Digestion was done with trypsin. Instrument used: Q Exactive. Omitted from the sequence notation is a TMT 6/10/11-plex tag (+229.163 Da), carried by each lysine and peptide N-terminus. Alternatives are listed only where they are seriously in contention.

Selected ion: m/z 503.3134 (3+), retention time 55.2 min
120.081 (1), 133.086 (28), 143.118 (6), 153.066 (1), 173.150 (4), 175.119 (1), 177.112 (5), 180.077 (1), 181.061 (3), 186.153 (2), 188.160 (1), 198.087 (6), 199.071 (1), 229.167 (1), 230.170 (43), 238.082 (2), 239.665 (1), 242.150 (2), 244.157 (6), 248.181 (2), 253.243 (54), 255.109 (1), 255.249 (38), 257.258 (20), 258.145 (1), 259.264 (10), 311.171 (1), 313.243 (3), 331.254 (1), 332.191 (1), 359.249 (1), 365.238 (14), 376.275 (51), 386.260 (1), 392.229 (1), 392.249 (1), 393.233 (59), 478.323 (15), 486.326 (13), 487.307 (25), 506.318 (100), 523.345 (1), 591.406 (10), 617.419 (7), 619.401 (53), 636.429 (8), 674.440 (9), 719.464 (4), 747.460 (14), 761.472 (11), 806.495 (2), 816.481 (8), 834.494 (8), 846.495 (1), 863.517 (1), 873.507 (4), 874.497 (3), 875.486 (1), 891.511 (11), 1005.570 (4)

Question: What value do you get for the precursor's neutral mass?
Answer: First m/z − 1.00728, then × 3: 1506.918 Da.

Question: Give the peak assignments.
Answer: {"y1": 376.275, "y3": 617.419, "y4": 674.440, "y5": 761.472, "b1": 393.233, "b2": 506.318, "b3": 619.401, "b4": 747.460, "b5": 834.494, "b6": 891.511, "y1-NH3": 359.249, "y2-H2O": 486.326, "y2-NH3": 487.307, "y2-NH3^2": 244.157, "b5-H2O": 816.481, "b6-H2O": 873.507, "a1": 365.238, "a2": 478.323, "a3": 591.406, "a4": 719.464, "a5": 806.495, "a6": 863.517, "internal-LQ": 242.150, "internal-SGL": 258.145, "whole tag": 230.170}

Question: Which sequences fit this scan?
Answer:
#1 YLLQSGLQK - 99%

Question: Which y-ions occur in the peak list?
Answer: y1, y3, y4 and y5.

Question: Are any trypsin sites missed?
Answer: None present.

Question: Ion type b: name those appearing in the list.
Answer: b1, b2, b3, b4, b5 and b6.

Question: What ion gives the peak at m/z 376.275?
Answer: The m/z 376.275 peak is y1, meaning the last residue (K), charge 1+.